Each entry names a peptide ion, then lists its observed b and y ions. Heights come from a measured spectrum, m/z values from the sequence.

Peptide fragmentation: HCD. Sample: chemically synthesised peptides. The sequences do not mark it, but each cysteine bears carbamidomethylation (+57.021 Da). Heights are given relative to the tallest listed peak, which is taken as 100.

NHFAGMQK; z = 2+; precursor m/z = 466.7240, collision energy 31
(818.398; 1) (y7)
(786.335; 5) (b7)
(681.339; 74) (y6)
(658.277; 23) (b6)
(534.270; 37) (y5)
(527.236; 28) (b5)
(470.215; 8) (b4)
(463.233; 18) (y4)
(409.703; 36) (y7^2)
(406.212; 3) (y3)
(399.178; 22) (b3)
(329.642; 1) (b6^2)
(275.171; 12) (y2)
(252.109; 100) (b2)
(147.113; 29) (y1)

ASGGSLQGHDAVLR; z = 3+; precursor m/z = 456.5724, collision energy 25
(1008.559; 1) (y9)
(895.474; 4) (y8)
(767.416; 9) (y7)
(710.394; 3) (y6)
(648.836; 40) (y13^2)
(605.320; 100) (y12^2)
(601.294; 1) (b7)
(597.299; 2) (b13^2)
(576.810; 17) (y11^2)
(573.336; 3) (y5)
(548.299; 8) (y10^2)
(504.783; 7) (y9^2)
(458.309; 2) (y4)
(448.241; 5) (y8^2)
(387.271; 1) (y3)
(384.212; 3) (y7^2)
(360.151; 1) (b5)
(355.701; 1) (y6^2)
(288.203; 1) (y2)
(287.171; 1) (y5^2)
(273.119; 1) (b4)
(216.098; 1) (b3)
(175.119; 2) (y1)
(159.076; 14) (b2)

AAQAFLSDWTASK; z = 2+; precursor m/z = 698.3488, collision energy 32
(1253.616; 4) (y11)
(1125.557; 73) (y10)
(1054.520; 94) (y9)
(990.468; 1) (b9)
(907.452; 90) (y8)
(794.368; 100) (y7)
(707.336; 25) (y6)
(627.312; 2) (y11^2)
(602.330; 5) (b6)
(592.309; 38) (y5)
(527.764; 1) (y9^2)
(489.246; 14) (b5)
(454.230; 1) (y8^2)
(406.230; 34) (y4)
(342.177; 45) (b4)
(305.182; 24) (y3)
(271.140; 83) (b3)
(234.145; 21) (y2)
(147.113; 9) (y1)
(143.081; 31) (b2)

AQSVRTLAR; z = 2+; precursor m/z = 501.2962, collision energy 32
(827.473; 51) (b8)
(802.489; 6) (y7)
(756.436; 16) (b7)
(643.352; 6) (b6)
(616.389; 4) (y5)
(542.305; 6) (b5)
(465.778; 7) (y8^2)
(460.288; 20) (y4)
(401.748; 9) (y7^2)
(359.240; 7) (y3)
(358.232; 6) (y6^2)
(287.135; 8) (b3)
(246.156; 10) (y2)
(200.103; 53) (b2)
(175.119; 100) (y1)

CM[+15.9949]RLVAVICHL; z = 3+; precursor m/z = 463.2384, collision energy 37
(959.516; 1) (b8)
(846.432; 5) (b7)
(747.364; 15) (b6)
(712.381; 8) (y6)
(676.327; 10) (b5)
(641.344; 7) (y5)
(577.258; 25) (b4)
(542.276; 18) (y4)
(464.174; 40) (b3)
(429.191; 52) (y3)
(374.186; 4) (b6^2)
(338.667; 7) (b5^2)
(321.176; 1) (y5^2)
(308.073; 3) (b2)
(289.133; 14) (b4^2)
(269.161; 100) (y2)
(232.591; 36) (b3^2)
(132.102; 3) (y1)

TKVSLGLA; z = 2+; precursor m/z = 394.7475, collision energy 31
(699.440; 16) (b7)
(687.440; 24) (y7)
(586.356; 100) (b6)
(559.345; 19) (y6)
(529.334; 12) (b5)
(416.250; 5) (b4)
(350.224; 22) (b7^2)
(329.218; 35) (b3)
(260.160; 14) (y3)
(230.150; 58) (b2)
(203.139; 42) (y2)

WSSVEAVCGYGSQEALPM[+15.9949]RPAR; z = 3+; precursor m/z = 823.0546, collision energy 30
(1141.039; 32) (y21^2)
(1097.523; 62) (y20^2)
(1054.007; 26) (y19^2)
(1004.472; 74) (y18^2)
(939.951; 77) (y17^2)
(927.519; 2) (y8)
(904.433; 56) (y16^2)
(854.898; 100) (y15^2)
(774.883; 33) (y14^2)
(759.367; 2) (b7)
(746.372; 11) (y13^2)
(664.841; 12) (y12^2)
(660.299; 3) (b6)
(636.330; 2) (y11^2)
(460.219; 2) (b4)
(372.203; 2) (y6^2)
(361.151; 8) (b3)
(343.209; 2) (y3)
(274.119; 22) (b2)
(175.119; 5) (y1)

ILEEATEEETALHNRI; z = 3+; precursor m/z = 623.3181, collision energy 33
(1383.686; 11) (y12)
(1312.649; 22) (y11)
(1211.601; 34) (y10)
(1082.559; 53) (y9)
(953.516; 52) (y8)
(877.931; 25) (y15^2)
(868.926; 6) (b15^2)
(824.474; 67) (y7)
(821.389; 59) (y14^2)
(756.868; 32) (y13^2)
(723.426; 51) (y6)
(692.347; 45) (y12^2)
(656.828; 50) (y11^2)
(652.389; 58) (y5)
(606.304; 16) (y10^2)
(541.783; 21) (y9^2)
(539.305; 100) (y4)
(485.261; 5) (b4)
(477.262; 9) (y8^2)
(412.741; 10) (y7^2)
(402.246; 49) (y3)
(356.218; 11) (b3)
(288.203; 20) (y2)
(270.156; 4) (y4^2)
(227.175; 92) (b2)
(132.102; 9) (y1)

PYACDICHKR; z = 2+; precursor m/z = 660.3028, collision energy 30
(1222.546; 25) (y9)
(1145.487; 30) (b9)
(1059.482; 99) (y8)
(988.445; 54) (y7)
(828.414; 25) (y6)
(713.388; 28) (y5)
(611.776; 56) (y9^2)
(607.218; 16) (b5)
(600.303; 20) (y4)
(530.245; 76) (y8^2)
(494.726; 18) (y7^2)
(440.273; 7) (y3)
(332.160; 31) (b3)
(303.214; 6) (y2)
(261.123; 42) (b2)
(175.119; 100) (y1)

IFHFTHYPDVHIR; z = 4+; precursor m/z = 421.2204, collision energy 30
(1036.532; 1) (y8)
(899.473; 13) (y7)
(783.394; 4) (b6)
(736.410; 100) (y6)
(711.357; 1) (y11^2)
(646.335; 3) (b5)
(642.828; 8) (y10^2)
(639.357; 33) (y5)
(579.772; 3) (b9^2)
(569.294; 2) (y9^2)
(524.330; 42) (y4)
(523.597; 6) (y12^3)
(518.770; 7) (y8^2)
(474.574; 17) (y11^3)
(473.732; 3) (b7^2)
(425.262; 35) (y3)
(398.219; 7) (b3)
(392.200; 4) (b6^2)
(379.865; 1) (y9^3)
(368.709; 73) (y6^2)
(346.182; 5) (y8^3)
(320.182; 3) (y5^2)
(288.203; 33) (y2)
(262.669; 44) (y4^2)
(261.160; 8) (b2)
(213.135; 44) (y3^2)
(175.119; 20) (y1)

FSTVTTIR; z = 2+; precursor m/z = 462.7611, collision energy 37
(777.446; 68) (y7)
(690.414; 67) (y6)
(589.367; 65) (y5)
(490.298; 100) (y4)
(389.251; 17) (y3)
(288.203; 10) (y2)
(235.108; 13) (b2)
(175.119; 48) (y1)

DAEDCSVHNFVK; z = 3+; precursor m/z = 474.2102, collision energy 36
(1105.510; 3) (y9)
(830.452; 40) (y7)
(743.420; 26) (y6)
(644.352; 81) (y5)
(553.258; 15) (y9^2)
(507.293; 54) (y4)
(495.745; 17) (y8^2)
(415.730; 15) (y7^2)
(393.250; 23) (y3)
(372.214; 8) (y6^2)
(322.679; 27) (y5^2)
(316.114; 5) (b3)
(246.181; 39) (y2)
(197.128; 6) (y3^2)
(187.071; 70) (b2)
(147.113; 100) (y1)